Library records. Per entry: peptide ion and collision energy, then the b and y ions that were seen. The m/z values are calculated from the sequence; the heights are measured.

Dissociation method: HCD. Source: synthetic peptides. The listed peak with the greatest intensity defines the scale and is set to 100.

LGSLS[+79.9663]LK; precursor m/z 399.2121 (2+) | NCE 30
147.11 (36%) y(1) | 171.11 (62%) b(2) | 258.14 (10%) b(3) | 260.20 (48%) y(2) |
371.23 (4%) b(4) | 427.20 (11%) y(3) | 627.31 (21%) y(5) | 684.33 (100%) y(6)

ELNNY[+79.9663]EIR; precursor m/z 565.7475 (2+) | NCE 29
175.12 (43%) y(1) | 243.13 (12%) b(2) | 288.20 (35%) y(2) | 357.18 (1%) b(3) |
387.66 (7%) y(5) 2+ | 417.25 (29%) y(3) | 444.68 (26%) y(6) 2+ | 501.23 (11%) y(7) 2+ |
660.28 (58%) y(4) | 774.32 (71%) y(5) | 888.36 (100%) y(6) | 1001.45 (3%) y(7)

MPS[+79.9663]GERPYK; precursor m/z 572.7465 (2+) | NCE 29
147.11 (37%) y(1) | 229.10 (63%) b(2) | 375.20 (9%) y(6) 2+ | 396.10 (25%) b(3) |
407.23 (40%) y(3) | 499.69 (7%) b(8) 2+ | 507.23 (100%) y(8) 2+ | 563.33 (26%) y(4) |
582.16 (11%) b(5) | 692.37 (10%) y(5) | 738.26 (16%) b(6) | 749.39 (91%) y(6) |
1013.45 (31%) y(8)

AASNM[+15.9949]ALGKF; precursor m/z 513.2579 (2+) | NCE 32
143.08 (90%) b(2) | 166.09 (55%) y(1) | 230.11 (16%) b(3) | 294.18 (32%) y(2) |
341.68 (8%) y(6) 2+ | 344.16 (3%) b(4) | 351.20 (100%) y(3) | 398.70 (12%) y(7) 2+ |
430.72 (6%) b(9) 2+ | 442.22 (9%) y(8) 2+ | 464.29 (46%) y(4) | 477.74 (7%) y(9) 2+ |
491.19 (15%) b(5) | 535.32 (54%) y(5) | 562.23 (8%) b(6) | 675.31 (6%) b(7) |
682.36 (40%) y(6) | 796.40 (32%) y(7) | 860.43 (3%) b(9) | 883.43 (92%) y(8) |
954.47 (13%) y(9)

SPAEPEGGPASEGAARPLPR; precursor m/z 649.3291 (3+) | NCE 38
175.12 (6%) y(1) | 185.09 (27%) b(2) | 256.13 (35%) b(3) | 272.17 (6%) y(2) |
385.17 (13%) b(4) | 419.26 (8%) y(8) 2+ | 482.31 (14%) y(4) | 527.29 (4%) y(10) 2+ |
562.81 (2%) y(11) 2+ | 611.34 (14%) y(12) 2+ | 639.85 (9%) y(13) 2+ | 668.36 (49%) y(14) 2+ |
725.31 (2%) b(8) | 732.88 (19%) y(15) 2+ | 781.41 (100%) y(16) 2+ | 845.93 (6%) y(17) 2+ |
881.45 (8%) y(18) 2+ | 1053.58 (2%) y(10)

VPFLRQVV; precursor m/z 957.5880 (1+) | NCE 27
197.13 (7%) b(2) | 344.20 (10%) b(3) | 457.28 (9%) b(4) | 501.31 (10%) y(4) |
613.38 (75%) b(5) | 741.44 (20%) b(6) | 840.51 (50%) b(7) | 858.52 (100%) y(7)

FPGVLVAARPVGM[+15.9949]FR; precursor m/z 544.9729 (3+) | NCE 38
175.12 (38%) y(1) | 245.13 (18%) b(2) | 302.15 (22%) b(3) | 322.19 (8%) y(2) |
361.69 (2%) y(6) 2+ | 401.22 (5%) b(4) | 475.26 (2%) y(8) 2+ | 510.77 (27%) y(9) 2+ |
560.31 (45%) y(10) 2+ | 616.85 (67%) y(11) 2+ | 666.38 (20%) y(12) 2+ | 694.90 (100%) y(13) 2+ |
722.37 (12%) y(6) | 743.42 (15%) y(14) 2+